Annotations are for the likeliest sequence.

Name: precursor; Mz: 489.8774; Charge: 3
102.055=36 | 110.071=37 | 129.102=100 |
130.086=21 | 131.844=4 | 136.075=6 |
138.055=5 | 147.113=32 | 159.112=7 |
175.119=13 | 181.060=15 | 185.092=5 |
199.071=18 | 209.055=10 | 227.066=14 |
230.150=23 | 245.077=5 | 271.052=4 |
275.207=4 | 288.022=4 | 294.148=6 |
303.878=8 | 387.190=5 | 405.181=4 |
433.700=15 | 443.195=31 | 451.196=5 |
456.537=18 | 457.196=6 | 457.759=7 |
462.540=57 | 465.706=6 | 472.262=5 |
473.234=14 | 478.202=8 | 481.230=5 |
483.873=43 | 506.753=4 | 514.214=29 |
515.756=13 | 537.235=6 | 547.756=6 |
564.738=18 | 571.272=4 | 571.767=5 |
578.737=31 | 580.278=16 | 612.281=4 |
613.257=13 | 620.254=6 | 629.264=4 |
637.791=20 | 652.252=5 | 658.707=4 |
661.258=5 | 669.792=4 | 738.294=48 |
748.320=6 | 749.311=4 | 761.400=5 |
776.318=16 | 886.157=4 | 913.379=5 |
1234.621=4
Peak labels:
- 129.102: y1-H2O+
- 483.873: prec-H2O+++
- 110.071: immonium H
- 102.055: a1+
- 147.113: y1+
- 578.737: b9-H2O++
- 514.214: b8-H2O++
- 230.150: y2-CH4SO+
- 130.086: y1-NH3+
- 637.791: y10-CH4SO++
- 776.318: b6-H2O+
- 580.278: y9-CH4SO++
- 227.066: b2-H2O+
- 473.234: y4-CH4SO+
- 515.756: y8-CH4SO++
- 613.257: b5-H2O+
- 537.235: y4+
- 547.756: y8++
- 294.148: y2+
- 457.196: b7-H2O++
- 136.075: immonium Y
- 661.258: b10++
- 245.077: b2+
- 913.379: b7-H2O+
- 652.252: b10-H2O++
- 571.272: internal-RYHN
- 669.792: y10++
- 612.281: y9++
- 405.181: y3-H2O+
Proposed sequence: EDETRYHNEM(+15.99)K
Conf.: almost certain, 99%
Other possibilities: none
PTMs: oxidation on M10 | Precursor error: +0.5 ppm | Bond coverage: 6 of 10 | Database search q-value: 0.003

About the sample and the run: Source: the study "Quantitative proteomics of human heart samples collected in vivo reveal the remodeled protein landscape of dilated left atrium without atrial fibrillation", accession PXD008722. Material from Homo sapiens was analysed. Sample conditions: material: right atrium biopsy; clinical group: mitral valve regurgitation; fraction: 5. Digestion enzyme: trypsin. Which instrument and fragmentation? Q Exactive and HCD.